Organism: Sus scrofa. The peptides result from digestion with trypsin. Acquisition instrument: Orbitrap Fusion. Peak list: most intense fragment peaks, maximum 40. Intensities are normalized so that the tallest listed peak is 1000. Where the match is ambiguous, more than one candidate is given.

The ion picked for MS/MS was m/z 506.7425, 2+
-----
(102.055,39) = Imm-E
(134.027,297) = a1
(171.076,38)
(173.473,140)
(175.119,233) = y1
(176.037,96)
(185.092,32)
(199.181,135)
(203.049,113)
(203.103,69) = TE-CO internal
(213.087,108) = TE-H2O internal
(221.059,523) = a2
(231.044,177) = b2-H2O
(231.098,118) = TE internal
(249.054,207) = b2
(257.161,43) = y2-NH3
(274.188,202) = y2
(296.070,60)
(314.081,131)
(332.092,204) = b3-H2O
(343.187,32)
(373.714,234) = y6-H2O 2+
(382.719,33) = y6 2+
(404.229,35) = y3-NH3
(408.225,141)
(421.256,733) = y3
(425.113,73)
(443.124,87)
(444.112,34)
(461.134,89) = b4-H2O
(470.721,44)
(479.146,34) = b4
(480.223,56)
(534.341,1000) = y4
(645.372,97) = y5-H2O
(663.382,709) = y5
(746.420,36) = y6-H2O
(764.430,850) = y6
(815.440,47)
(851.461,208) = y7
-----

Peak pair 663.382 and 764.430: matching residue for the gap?
A residue mass of 101.048, that of threonine (T), matches the observed gap of 101.048.

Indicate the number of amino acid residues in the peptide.
A total of 8 residues.

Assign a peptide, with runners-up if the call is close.
C(+58.01)STELFVR - 99%